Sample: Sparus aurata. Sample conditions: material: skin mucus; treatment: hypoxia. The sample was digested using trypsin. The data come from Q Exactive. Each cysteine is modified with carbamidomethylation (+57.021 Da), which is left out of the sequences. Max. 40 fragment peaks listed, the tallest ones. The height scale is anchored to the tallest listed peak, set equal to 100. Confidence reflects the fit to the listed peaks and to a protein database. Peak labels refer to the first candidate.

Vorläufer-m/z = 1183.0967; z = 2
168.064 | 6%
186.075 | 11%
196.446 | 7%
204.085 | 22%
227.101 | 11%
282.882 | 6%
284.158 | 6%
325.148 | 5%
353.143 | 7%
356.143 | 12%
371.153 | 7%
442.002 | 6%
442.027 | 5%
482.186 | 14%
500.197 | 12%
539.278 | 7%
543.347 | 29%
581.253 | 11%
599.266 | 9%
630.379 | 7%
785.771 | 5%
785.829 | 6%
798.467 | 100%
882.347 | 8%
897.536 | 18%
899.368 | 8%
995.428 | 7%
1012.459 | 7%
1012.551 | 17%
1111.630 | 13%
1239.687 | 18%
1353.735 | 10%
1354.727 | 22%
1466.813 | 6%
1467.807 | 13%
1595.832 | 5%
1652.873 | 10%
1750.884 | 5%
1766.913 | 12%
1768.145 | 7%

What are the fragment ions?
227.101 (int PE) | 284.158 (int PSV) | 353.143 (b4-H2O) | 356.143 (int PEE) | 371.153 (b4) | 482.186 (b5-H2O) | 500.197 (b5) | 539.278 (int PASPSV) | 543.347 (y5) | 581.253 (b6-H2O) | 599.266 (b6) | 630.379 (y6) | 798.467 (y8) | 882.347 (b9-NH3) | 897.536 (y9) | 899.368 (b9) | 995.428 (b10-NH3) | 1012.459 (b10) | 1012.551 (y10) | 1111.630 (y11) | 1239.687 (y13) | 1353.735 (y14) | 1466.813 (y15) | 1652.873 (y17) | 1766.913 (y18)

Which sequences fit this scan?
SGPEEVNGEINGAVDVPASPSVLK (confidence 99%)

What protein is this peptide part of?
Clustered mitochondria protein homolog (si:ch211-166a6.5, A0A671VX12), residues 1342 to 1365.

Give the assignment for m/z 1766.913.
m/z 1766.913 = y18; the last 18 residues (NGEINGAVDVPASPSVLK), charge 1+.

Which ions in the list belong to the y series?
y5, y6, y8, y9, y10, y11, y13, y14, y15, y17 and y18.

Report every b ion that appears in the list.
b4, b5, b6, b9 and b10.